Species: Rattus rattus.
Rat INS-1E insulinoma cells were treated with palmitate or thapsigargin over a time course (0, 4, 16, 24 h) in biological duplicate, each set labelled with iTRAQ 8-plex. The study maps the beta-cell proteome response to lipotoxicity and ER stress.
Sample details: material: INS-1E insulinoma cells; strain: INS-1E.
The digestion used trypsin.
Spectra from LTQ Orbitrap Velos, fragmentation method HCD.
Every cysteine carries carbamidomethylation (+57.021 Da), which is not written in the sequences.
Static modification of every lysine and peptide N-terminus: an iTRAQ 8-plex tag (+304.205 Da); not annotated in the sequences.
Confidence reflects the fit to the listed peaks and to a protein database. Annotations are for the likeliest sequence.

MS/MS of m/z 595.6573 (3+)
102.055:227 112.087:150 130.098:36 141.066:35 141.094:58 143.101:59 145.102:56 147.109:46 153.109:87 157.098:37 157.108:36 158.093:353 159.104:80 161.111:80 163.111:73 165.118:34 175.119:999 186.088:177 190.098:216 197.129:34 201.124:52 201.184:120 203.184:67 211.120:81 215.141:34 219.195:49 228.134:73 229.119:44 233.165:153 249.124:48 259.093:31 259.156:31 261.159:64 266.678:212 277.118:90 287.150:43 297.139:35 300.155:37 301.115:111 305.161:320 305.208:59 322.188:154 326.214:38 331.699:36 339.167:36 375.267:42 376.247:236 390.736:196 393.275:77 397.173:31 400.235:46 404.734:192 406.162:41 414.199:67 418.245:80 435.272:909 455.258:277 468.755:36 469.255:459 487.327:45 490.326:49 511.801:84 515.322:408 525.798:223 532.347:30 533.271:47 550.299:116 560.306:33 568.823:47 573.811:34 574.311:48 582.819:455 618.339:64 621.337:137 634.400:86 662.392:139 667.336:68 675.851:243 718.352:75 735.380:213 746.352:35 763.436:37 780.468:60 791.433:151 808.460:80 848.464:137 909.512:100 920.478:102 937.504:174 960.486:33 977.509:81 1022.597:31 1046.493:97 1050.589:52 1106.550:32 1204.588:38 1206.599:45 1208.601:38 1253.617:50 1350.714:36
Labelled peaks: 175.119 y1; 322.188 y2; 435.272 y3; 550.299 y4; 621.337 y5; 735.380 y6; 848.464 y7; 977.509 y8; 1106.550 y9; 1253.617 y10; 376.247 b1; 532.347 b2; 266.678 b2^2+; 808.460 b4; 404.734 b4^2+; 937.504 b5; 469.255 b5^2+; 1050.589 b6; 525.798 b6^2+; 582.819 b7^2+; 618.339 b8^2+; 675.851 b9^2+; 157.108 y1-H2O; 158.093 y1-NH3; 305.161 y2-NH3; 418.245 y3-NH3; 533.271 y4-NH3; 718.352 y6-NH3; 960.486 y8-NH3; 515.322 b2-NH3; 662.392 b3-NH3; 331.699 b3-NH3^2+; 791.433 b4-NH3; 920.478 b5-NH3; 573.811 b7-H2O^2+; 574.311 b7-NH3^2+; 667.336 b9-NH3^2+; 780.468 a4; 909.512 a5; 1022.597 a6; 186.088 NA internal; 201.124 DL-CO internal; 228.134 LN internal; 229.119 DL internal; 233.165 LF-CO internal; 249.124 FE-CO internal; 259.093 EE internal; 261.159 LF internal; 277.118 FE internal; 300.155 ADL internal; 301.115 NAD internal; 406.162 FEE internal; 414.199 LNAD internal; 102.055 immonium E; 112.087 immonium R-NH3; 305.208 tag ion
Sequences that fit:
* ARFEELNADLFR | 99%
Mods: only the fixed ones
Molecular formula: C73[13C]7H125N22[15N]O23
Share of listed intensity explained: 76%
Cleavages seen: 11 of 11
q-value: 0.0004
Observed mass: 1783.950 Da
Residues the ladder does not order: none